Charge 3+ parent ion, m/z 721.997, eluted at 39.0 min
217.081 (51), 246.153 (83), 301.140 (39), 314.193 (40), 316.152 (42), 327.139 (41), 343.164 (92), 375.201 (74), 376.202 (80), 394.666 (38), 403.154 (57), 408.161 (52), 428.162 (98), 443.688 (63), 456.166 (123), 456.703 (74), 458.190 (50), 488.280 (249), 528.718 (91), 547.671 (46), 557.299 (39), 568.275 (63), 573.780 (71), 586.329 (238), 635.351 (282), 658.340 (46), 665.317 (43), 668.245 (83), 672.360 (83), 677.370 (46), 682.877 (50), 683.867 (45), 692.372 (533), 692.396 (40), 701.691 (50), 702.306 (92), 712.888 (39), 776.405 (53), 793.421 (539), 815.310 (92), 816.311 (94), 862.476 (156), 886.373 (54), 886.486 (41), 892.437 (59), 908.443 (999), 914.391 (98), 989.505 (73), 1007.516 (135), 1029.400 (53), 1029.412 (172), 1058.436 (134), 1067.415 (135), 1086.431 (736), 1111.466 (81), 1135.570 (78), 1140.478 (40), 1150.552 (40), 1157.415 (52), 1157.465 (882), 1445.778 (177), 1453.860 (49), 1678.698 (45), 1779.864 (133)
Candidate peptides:
#1 C[+57.0215]ASHPDFVDGAVDTGFIEAR (confident)
Elemental formula: C93H138N26O32S
Monoisotopic mass: 2162.9691 Da
Backbone bonds with an ion: 14 of 19
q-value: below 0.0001
Protein's organism: Caulobacter vibrioides
Residues the ladder does not order: C1-H4, P5-D6, A19-R20
Annotated peaks: 217.081: internal DT | 246.153: y2+ | 316.152: internal VDT | 375.201: y3+ | 408.161: b7++ | 456.166: b4+ | 488.280: y4+ | 635.351: y5+ | 668.245: b6+ | 692.372: y6+ | 776.405: y7-NH3+ | 793.421: y7+ | 815.310: b7+ | 816.311: b7+ M+1 | 908.443: y8+ | 914.391: b8+ | 989.505: y9-H2O+ | 1007.516: y9+ | 1029.412: b9+ | 1058.436: a10+ | 1086.431: b10+ | 1135.570: y11+ | 1157.465: b11+

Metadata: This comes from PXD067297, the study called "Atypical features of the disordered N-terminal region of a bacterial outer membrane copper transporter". The sample under study is from Caulobacter vibrioides NA1000. Sample details: strain: NA1000; medium: PYE. The peptides come from proteins digested with trypsin. The experiment used timsTOF Pro as its mass spectrometer.